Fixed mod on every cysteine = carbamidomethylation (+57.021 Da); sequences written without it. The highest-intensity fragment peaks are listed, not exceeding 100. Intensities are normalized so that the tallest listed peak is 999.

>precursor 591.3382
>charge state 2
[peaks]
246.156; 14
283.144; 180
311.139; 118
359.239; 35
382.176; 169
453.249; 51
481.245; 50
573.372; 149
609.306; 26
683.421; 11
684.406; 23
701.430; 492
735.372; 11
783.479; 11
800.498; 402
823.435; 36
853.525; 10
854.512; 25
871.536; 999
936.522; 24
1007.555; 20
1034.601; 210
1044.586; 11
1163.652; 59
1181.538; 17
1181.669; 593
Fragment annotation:
y2: 246.156
y3: 359.239
y4: 573.372
y5: 701.430
y6: 800.498
y7: 871.536
y8: 1034.601
b2: 311.139
b3: 382.176
b4: 481.245
b5: 609.306
b6: 823.435
b7: 936.522
b8: 1007.555
y5-NH3: 684.406
y6-NH3: 783.479
y7-NH3: 854.512
a2: 283.144
a4: 453.249
parent: 1181.669
Sequence: FYAVQK(hib)LAR [90%]
Modifications: hydroxyisobutyrylation on K6 | Formula: C56H88N14O14 | Precursor error: +1.2 ppm | Share of listed intensity explained: 97% | Backbone bonds with an ion: 8 of 8 | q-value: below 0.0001 | Protein match: MICOS complex subunit Mic60 (Immt, Q8CAQ8) | Observed mass: 1180.662 Da | Stretches of unproven order: none

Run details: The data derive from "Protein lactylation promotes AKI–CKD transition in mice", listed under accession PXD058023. The origin of the sample is Mus musculus. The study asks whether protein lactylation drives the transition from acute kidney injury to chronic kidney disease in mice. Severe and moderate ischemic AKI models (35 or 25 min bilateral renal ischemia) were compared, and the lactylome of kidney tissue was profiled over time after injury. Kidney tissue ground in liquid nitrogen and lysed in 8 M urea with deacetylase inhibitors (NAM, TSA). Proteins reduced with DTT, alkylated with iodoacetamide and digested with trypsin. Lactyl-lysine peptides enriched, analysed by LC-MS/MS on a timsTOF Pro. Sample details: material: kidney. Enzymatic digestion was performed using trypsin. Note that the instrument was timsTOF Pro. The peak lists were processed by MaxQuant, which moves fragments of known charge to their 1+ m/z.